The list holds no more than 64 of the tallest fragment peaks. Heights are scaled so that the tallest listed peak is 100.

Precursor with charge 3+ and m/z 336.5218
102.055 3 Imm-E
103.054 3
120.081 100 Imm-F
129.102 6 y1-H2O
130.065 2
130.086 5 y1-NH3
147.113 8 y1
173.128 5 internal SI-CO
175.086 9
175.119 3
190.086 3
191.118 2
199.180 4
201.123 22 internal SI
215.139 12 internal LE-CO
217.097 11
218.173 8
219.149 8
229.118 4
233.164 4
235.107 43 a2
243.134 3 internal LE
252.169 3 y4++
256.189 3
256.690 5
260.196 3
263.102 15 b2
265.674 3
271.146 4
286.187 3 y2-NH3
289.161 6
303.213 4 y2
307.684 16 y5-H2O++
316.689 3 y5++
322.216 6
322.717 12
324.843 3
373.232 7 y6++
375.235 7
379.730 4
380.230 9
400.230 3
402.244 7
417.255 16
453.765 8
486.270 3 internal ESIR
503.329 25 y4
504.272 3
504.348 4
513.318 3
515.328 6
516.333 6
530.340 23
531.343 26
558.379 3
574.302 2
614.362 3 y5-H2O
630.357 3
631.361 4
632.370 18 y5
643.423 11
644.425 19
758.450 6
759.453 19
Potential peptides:
- DFLESIRK, confident
Molecular formula: C45H74N12O14
Share of listed intensity explained: 50%
Bonds covered: 5 of 7
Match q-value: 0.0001
Order not shown by the fragments: D1-F2, S5-I6
Probable co-eluting peptide: VFDLLNRK (3+), giving y3 417.255, y4 530.340, y5 643.423, y6 758.450

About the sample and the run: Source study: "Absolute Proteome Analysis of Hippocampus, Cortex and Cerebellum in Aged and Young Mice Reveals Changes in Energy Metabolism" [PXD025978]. Sample organism: Mus musculus. Conditions of this sample: strain: C57BL/10J; extract: SDS lysate, MED FASP LysC and trypsin digest. Proteins were subjected to digestion with trypsin. The instrument was Q Exactive HF, and the fragmentation method was HCD.